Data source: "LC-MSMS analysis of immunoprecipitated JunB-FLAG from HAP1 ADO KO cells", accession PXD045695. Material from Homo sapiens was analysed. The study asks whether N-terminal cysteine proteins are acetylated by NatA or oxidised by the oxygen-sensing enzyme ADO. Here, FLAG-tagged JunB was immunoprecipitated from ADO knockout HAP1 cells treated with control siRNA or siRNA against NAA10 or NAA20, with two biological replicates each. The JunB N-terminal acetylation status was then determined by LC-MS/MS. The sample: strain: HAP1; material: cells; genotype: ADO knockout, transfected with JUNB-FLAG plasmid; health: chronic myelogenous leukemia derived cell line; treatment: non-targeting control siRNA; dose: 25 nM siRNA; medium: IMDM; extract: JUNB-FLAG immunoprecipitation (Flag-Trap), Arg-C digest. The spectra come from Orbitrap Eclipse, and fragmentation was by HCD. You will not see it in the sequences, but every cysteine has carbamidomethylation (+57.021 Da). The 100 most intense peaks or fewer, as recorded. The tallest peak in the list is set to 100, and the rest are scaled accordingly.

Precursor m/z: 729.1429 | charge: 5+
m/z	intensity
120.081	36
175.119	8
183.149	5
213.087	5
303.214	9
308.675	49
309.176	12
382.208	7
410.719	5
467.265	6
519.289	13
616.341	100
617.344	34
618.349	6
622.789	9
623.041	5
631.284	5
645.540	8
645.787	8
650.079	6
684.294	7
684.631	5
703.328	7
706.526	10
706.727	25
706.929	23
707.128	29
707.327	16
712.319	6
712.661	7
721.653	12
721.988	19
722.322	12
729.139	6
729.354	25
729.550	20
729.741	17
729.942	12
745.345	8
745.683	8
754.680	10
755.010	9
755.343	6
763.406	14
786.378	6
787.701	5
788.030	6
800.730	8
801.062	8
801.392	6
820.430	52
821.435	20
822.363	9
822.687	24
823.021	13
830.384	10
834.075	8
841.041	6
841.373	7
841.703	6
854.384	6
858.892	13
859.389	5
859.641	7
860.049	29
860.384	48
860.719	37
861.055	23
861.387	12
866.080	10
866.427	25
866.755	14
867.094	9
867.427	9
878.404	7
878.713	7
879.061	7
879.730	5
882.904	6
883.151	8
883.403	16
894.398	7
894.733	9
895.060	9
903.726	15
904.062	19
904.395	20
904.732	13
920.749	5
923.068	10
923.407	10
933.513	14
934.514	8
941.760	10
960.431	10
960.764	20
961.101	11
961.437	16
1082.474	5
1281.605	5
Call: LPDGWSQVCDKGWSAHNSHVVCGMLGFPSEKR
P(correct): 90%
Lower-ranked matches: none found
Modifications: only the fixed ones
Formula: C158H237N47O47S3
Error: +0.5 ppm
Protein match: Lysyl oxidase homolog 3 (LOXL3, P58215)
Position in protein: 193-224
Protein's organism: Homo sapiens
Precursor neutral mass: 3640.678 Da
Matched peaks: 120.081 = F immonium, 175.119 = y1, 183.149 = a2, 213.087 = int. PD, 303.214 = y2, 308.675 = y5^2+, 309.176 = y5^2+ isotope, 382.208 = y6^2+, 410.719 = y7^2+, 467.265 = y8^2+, 519.289 = y4, 616.341 = y5, 617.344 = y5 isotope, 618.349 = y5 2nd isotope, 706.526 = y31^5+, 706.727 = y31^5+ isotope, 706.929 = y31^5+ 2nd isotope, 707.128 = y31^5+ 3rd isotope, 721.653 = b19^3+, 721.988 = b19^3+ isotope, 722.322 = b19^3+ 2nd isotope, 729.139 = parent^5+, 754.680 = b20^3+, 755.010 = b20^3+ isotope, 755.343 = b20^3+ 2nd isotope, 763.406 = y6, 787.701 = b21^3+, 788.030 = b21^3+ isotope, 820.430 = y7, 821.435 = y7 isotope, 841.041 = b22^3+, 841.373 = b22^3+ isotope, 841.703 = b22^3+ 2nd isotope, 860.049 = b23^3+, 860.384 = b23^3+ isotope, 860.719 = b23^3+ 2nd isotope, 861.055 = b23^3+ 3rd isotope, 903.726 = b24^3+, 904.062 = b24^3+ isotope, 904.395 = b24^3+ 2nd isotope, 904.732 = b24^3+ 3rd isotope, 933.513 = y8, 934.514 = y8 isotope, 960.431 = b26^3+, 960.764 = b26^3+ isotope, 961.101 = b26^3+ 2nd isotope, 961.437 = b26^3+ 3rd isotope, 1281.605 = y11